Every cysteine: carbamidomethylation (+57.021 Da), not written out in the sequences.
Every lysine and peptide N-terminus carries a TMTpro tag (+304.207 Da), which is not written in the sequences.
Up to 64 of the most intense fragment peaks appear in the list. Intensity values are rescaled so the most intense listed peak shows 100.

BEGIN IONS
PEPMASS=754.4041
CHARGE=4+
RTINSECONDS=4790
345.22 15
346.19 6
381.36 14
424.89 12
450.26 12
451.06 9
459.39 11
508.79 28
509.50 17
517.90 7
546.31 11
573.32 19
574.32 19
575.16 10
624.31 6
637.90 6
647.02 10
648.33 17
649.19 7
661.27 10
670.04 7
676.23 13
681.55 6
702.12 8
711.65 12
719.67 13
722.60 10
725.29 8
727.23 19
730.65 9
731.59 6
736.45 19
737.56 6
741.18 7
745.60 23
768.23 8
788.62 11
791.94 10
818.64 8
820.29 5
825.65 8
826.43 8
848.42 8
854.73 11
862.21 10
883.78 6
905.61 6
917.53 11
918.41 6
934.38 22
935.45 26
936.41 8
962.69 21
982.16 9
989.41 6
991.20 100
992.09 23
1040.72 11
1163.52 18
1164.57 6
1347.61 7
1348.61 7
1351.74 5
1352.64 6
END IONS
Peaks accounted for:
- 624.31: y6
- 725.29: y7
- 826.43: y8
- 989.41: y9
- 711.65: y10^2
- 818.64: y12^2
- 862.21: y13^2
- 905.61: y14^2
- 934.38: y15^2
- 962.69: y16^2
- 991.20: y17^2
- 661.27: y17^3
- 1040.72: y18^2
- 648.33: b5
- 848.42: b7
- 935.45: b8
- 647.02: b13^2
- 741.18: b15^2
- 982.16: y17-H2O^2
- 459.39: b2-H2O
- 573.32: b4-H2O
- 917.53: b8-H2O
- 637.90: b13-H2O^2
- 681.55: b14-H2O^2
- 788.62: b16-H2O^2
- 649.19: b5 iso1
- 918.41: b8-H2O iso1
- 936.41: b8 iso1
Leading candidate: ATGGGLSSVGGGSSTIKYTTTSSSSR
Certainty: very strong
PTMs: only the fixed ones; Calculated monoisotopic mass: 3013.5813 Da; Mass error: +2.0 ppm; Backbone bonds with an ion: 15 of 25; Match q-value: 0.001

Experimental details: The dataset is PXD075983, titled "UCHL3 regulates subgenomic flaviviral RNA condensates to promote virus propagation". Material from Homo sapiens was analysed. Experimental condition: strain: HEK293; material: streptavidin pulldown of cell lysate; extract: biotinylated proteins (BASU proximity labelling, streptavidin enrichment); mixed conditions: ZIKV sfRNA-BoxB or control RNA motif, Zika virus or mock infection. Protein digestion was performed with trypsin. Which instrument and fragmentation? Q Exactive HF and CID. Fragment m/z values are accurate only to about 0.5.